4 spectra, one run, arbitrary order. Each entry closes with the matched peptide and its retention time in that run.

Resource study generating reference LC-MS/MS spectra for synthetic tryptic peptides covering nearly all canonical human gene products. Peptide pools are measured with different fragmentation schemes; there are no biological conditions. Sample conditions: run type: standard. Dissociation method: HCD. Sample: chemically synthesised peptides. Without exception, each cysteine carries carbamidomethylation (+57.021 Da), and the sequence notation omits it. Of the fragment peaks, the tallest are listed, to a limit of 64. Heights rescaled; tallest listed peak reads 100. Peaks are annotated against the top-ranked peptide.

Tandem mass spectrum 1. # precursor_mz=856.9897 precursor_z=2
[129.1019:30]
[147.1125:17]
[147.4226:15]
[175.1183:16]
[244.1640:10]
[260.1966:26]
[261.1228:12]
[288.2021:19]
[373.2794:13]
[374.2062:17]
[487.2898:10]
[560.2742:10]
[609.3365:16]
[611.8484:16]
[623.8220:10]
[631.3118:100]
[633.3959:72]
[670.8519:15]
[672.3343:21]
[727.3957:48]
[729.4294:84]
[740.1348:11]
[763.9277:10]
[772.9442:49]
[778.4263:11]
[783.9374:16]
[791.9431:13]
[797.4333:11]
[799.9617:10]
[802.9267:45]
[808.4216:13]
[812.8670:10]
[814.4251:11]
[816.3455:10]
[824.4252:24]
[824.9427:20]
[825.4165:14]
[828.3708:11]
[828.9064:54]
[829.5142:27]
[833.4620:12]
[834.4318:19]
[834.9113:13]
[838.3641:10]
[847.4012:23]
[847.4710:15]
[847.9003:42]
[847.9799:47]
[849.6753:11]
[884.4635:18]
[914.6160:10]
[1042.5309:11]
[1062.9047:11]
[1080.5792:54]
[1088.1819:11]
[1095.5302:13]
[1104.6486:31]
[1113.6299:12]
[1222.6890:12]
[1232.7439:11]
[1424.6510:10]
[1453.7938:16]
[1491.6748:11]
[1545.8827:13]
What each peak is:
147.11 y1
260.20 y2
373.28 y3
633.40 y5
829.51 y7
1104.65 y9
1232.74 y10
729.43 y12^2
772.94 y13^2
609.34 b6
884.46 b8
1080.58 b10
670.85 b12^2
1453.79 b13
727.40 b13^2
783.94 b14^2
129.10 y1-H2O
847.98 precursor-H2O^2
261.12 int(PY)
374.21 int(PYI)
487.29 int(PYIL)
Proposed sequence: APSPQKFQPVPYILK - 99%
Elution time: 39.0 minutes

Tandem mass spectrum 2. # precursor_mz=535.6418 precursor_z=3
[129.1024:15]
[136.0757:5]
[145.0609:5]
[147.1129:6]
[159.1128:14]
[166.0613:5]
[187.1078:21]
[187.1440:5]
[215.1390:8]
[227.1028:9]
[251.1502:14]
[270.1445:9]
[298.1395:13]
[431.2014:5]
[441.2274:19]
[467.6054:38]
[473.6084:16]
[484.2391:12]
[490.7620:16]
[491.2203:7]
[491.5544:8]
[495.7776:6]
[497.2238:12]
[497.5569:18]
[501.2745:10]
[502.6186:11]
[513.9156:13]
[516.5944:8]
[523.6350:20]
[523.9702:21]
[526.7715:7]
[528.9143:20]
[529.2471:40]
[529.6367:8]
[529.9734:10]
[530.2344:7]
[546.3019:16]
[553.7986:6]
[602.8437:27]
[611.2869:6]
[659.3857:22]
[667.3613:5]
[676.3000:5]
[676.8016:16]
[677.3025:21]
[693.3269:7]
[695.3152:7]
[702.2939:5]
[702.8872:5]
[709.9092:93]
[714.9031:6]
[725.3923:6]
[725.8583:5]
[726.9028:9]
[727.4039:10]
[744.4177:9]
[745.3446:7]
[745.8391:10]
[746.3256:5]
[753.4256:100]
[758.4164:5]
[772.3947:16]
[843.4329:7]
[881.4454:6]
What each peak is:
147.11 y1
725.39 y7
495.78 y9^2
546.30 y10^2
602.84 y11^2
659.39 y12^2
709.91 y13^2
473.61 y13^3
753.43 y14^2
502.62 y14^3
187.11 b2
129.10 y1-H2O
744.42 y14-H2O^2
270.14 b3-H2O
159.11 a2
529.64 precursor-H2O^3
529.97 precursor-H2O^3 M+1
Proposed sequence: VSTLITHKAIHAGEK - 99%
Elution time: 17.0 minutes

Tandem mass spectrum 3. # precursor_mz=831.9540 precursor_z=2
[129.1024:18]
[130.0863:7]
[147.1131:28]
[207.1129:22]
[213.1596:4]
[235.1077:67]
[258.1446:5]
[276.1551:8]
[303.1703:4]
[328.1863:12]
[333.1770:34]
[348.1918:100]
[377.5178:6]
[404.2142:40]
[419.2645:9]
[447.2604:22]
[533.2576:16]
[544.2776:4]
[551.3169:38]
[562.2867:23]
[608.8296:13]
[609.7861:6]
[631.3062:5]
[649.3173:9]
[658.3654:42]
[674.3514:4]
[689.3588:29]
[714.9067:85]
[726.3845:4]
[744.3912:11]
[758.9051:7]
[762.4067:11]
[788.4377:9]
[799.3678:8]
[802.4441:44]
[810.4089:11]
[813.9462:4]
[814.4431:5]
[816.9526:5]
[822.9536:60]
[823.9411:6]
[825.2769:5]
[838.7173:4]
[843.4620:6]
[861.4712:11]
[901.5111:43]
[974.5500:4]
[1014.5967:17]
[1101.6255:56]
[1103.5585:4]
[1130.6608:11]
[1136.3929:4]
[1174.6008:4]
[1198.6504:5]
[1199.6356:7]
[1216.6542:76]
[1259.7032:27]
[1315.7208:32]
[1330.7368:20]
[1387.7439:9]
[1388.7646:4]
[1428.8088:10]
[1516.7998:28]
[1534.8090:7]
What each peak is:
147.11 y1
276.16 y2
333.18 y3
404.21 y4
533.26 y5
689.36 y6
802.44 y7
901.51 y8
1014.60 y9
1101.63 y10
551.32 y10^2
1216.65 y11
608.83 y11^2
1315.72 y12
658.37 y12^2
1428.81 y13
714.91 y13^2
788.44 y14^2
235.11 b2
348.19 b3
447.26 b4
562.29 b5
649.32 b6
762.41 b7
861.47 b8
974.55 b9
1130.66 b10
1259.70 b11
1330.74 b12
1516.80 b14
758.91 b14^2
129.10 y1-H2O
130.09 y1-NH3
258.14 y2-H2O
1198.65 y11-H2O
1199.64 y11-NH3
544.28 b5-H2O
631.31 b6-H2O
744.39 b7-H2O
843.46 b8-H2O
207.11 a2
419.26 a4
822.95 precursor-H2O^2
213.16 int(LV)
328.19 int(LVD)
Proposed sequence: SFLVDSLVLREAGEK - 99%
Elution time: 44.9 minutes

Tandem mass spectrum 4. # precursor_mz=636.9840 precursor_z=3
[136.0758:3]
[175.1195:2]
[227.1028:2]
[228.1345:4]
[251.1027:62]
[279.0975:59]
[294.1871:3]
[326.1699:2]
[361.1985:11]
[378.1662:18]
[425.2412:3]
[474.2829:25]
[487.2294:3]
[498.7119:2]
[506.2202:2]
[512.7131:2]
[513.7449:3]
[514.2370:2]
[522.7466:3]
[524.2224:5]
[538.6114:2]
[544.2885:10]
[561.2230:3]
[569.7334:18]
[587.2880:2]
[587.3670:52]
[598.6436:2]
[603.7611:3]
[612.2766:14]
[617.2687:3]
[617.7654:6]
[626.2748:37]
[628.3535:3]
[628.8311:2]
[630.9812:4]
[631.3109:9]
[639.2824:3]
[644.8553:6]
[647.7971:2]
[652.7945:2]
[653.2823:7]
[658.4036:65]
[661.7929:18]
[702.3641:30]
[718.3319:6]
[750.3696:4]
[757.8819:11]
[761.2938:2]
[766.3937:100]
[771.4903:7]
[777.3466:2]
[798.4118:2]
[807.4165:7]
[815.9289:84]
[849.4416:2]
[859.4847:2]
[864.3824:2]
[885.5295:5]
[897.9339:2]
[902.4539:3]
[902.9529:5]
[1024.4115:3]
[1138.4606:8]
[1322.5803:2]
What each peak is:
175.12 y1
361.20 y2
474.28 y3
587.37 y4
294.19 y4^2
658.40 y5
771.49 y6
885.53 y7
644.86 y10^2
702.36 y11^2
766.39 y12^2
815.93 y13^2
544.29 y13^3
598.64 y14^3
279.10 b2
378.17 b3
506.22 b4
777.35 b6
864.38 b7
1024.41 b8
512.71 b8^2
1138.46 b9
569.73 b9^2
626.27 b10^2
1322.58 b11
661.79 b11^2
718.33 b12^2
757.88 y12-NH3^2
807.42 y13-NH3^2
561.22 b9-NH3^2
617.27 b10-H2O^2
617.77 b10-NH3^2
652.79 b11-H2O^2
653.28 b11-NH3^2
251.10 a2
630.98 precursor-H2O^3
631.31 precursor-NH3^3
228.13 int(VQ)
487.23 int(QDRS)
136.08 Imm-Y
Proposed sequence: DYVQDRSCNLALIWR - 99%
Elution time: 43.2 minutes